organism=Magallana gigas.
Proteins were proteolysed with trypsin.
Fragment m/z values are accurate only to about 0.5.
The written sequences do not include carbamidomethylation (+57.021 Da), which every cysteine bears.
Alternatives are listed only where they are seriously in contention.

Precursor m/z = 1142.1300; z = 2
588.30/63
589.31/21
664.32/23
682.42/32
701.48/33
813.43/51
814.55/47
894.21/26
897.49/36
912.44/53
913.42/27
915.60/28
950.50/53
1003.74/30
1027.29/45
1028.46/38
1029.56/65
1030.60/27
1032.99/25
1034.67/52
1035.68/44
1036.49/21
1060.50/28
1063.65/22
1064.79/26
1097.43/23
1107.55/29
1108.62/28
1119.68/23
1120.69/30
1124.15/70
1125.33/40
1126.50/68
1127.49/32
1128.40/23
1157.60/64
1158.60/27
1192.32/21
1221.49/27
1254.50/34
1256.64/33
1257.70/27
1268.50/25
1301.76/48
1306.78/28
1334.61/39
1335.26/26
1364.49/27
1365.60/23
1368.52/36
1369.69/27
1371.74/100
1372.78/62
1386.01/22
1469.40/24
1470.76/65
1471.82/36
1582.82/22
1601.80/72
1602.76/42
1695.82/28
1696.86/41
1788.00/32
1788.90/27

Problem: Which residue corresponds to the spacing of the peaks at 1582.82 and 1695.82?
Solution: The step is 113.00; leucine or isoleucine (L/I) has residue mass 113.08 and matches it.

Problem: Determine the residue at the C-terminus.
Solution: Lysine, written K.

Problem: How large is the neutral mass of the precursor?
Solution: Mass (neutral) 2282.245 Da, computed as (m/z − 1.00728) × 2.

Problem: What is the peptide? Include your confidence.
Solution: VDPAISVMVDVQNTLINTLIK
Estimated confidence: high

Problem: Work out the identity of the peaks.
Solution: 588.30 -> y5, 701.48 -> y6, 915.60 -> y8, 1029.56 -> y9, 1157.60 -> y10, 1256.64 -> y11, 1371.74 -> y12, 1470.76 -> y13, 1601.80 -> y14, 1788.00 -> y16, 682.42 -> b7, 813.43 -> b8, 912.44 -> b9, 1027.29 -> b10, 1126.50 -> b11, 1254.50 -> b12, 1368.52 -> b13, 1582.82 -> b15, 1695.82 -> b16, 664.32 -> b7-H2O, 589.31 -> y5 13C, 913.42 -> b9 13C, 1030.60 -> y9 13C, 1127.49 -> b11 13C, 1158.60 -> y10 13C, 1257.70 -> y11 13C, 1369.69 -> b13 13C, 1372.78 -> y12 13C, 1471.82 -> y13 13C, 1602.76 -> y14 13C, 1788.90 -> y16 13C

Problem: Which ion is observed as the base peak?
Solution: The ion at m/z 1371.74 is y12, corresponding to the last 12 residues (DVQNTLINTLIK), charge 1+.

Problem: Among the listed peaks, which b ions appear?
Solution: b7, b8, b9, b10, b11, b12, b13, b15 and b16.